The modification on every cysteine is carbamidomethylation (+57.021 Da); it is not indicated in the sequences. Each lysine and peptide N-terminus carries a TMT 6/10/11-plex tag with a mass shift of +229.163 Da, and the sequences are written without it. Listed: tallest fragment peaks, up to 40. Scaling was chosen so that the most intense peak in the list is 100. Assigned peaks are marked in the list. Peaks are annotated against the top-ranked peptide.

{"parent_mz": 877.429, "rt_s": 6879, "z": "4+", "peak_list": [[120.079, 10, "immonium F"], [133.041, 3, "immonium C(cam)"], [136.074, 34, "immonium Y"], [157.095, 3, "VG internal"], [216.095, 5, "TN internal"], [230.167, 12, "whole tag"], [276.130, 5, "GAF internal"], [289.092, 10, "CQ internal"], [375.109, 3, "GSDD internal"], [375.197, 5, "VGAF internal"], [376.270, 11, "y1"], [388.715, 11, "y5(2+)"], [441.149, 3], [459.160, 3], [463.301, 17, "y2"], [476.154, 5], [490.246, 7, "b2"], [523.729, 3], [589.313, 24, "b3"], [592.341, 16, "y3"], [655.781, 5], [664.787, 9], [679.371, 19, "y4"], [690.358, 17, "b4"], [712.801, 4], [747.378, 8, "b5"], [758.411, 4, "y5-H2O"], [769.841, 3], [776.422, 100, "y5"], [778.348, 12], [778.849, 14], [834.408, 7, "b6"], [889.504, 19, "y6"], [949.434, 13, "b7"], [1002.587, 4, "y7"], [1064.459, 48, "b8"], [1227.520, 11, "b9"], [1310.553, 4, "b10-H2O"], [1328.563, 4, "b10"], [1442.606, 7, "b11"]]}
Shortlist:
1. EMVTGSDDYTNLVGAFVCQSTIIPSESK: almost certain, 99%
PTMs: only the fixed ones
Precursor neutral mass: 3505.687 Da

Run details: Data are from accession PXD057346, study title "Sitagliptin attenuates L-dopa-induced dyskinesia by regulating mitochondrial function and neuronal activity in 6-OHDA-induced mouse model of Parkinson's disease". The specimen is from Mus musculus. Sample conditions: run type: fraction series; material: striatum; mixed conditions: vehicle + L-dopa and sitagliptin + L-dopa; fraction: fraction 07. Cleaved with trypsin. MS/MS on Orbitrap Exploris 240, fragmentation by HCD.